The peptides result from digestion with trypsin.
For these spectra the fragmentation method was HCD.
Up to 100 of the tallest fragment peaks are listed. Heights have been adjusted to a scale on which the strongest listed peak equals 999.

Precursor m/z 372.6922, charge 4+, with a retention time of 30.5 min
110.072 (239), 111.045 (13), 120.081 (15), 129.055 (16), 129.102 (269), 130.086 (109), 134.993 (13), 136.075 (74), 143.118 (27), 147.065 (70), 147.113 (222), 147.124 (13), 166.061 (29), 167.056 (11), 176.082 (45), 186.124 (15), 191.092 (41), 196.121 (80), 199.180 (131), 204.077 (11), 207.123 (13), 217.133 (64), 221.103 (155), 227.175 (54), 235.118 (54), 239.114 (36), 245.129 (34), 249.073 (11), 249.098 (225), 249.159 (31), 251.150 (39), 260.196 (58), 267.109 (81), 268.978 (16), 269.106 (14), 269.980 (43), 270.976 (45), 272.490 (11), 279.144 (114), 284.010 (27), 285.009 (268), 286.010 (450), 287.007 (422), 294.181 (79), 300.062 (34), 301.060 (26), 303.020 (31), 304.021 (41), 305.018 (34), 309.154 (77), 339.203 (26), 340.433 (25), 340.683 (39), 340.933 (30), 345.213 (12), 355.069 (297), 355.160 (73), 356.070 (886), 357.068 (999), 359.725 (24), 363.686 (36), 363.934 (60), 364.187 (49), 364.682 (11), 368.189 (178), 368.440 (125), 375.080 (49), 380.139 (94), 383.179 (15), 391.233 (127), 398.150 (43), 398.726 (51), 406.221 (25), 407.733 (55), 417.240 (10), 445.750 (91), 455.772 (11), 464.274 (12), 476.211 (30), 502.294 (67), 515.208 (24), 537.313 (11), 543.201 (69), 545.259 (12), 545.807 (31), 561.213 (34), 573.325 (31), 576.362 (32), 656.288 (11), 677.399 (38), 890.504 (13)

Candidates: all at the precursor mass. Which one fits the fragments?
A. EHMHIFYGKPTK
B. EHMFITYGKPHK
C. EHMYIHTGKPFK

C; EHMYIHTGKPFK. Number of matched b and y ions: 5 for A, 4 for B and 12 for C.

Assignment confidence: near certain, 99%
Assignments: 110.072 immonium H, 120.081 immonium F, 129.102 y1-H2O, 130.086 y1-NH3, 136.075 immonium Y, 147.113 y1, 196.121 y3 2+, 239.114 a2, 249.098 b2-H2O, 267.109 b2, 294.181 y2, 339.203 y6 2+, 340.433 y11 4+, 340.683 y11 4+ isotope, 340.933 y11 4+ 2nd isotope, 368.189 precursor-H2O 4+, 368.440 precursor-NH3 4+, 380.139 b3-H2O, 391.233 y3, 398.150 b3, 398.726 y7-H2O 2+, 407.733 y7 2+, 464.274 y8 2+, 476.211 b8-H2O 2+, 543.201 b4-H2O, 545.259 int HMYI, 545.807 y9 2+, 561.213 b4, 656.288 b5-H2O, 677.399 y6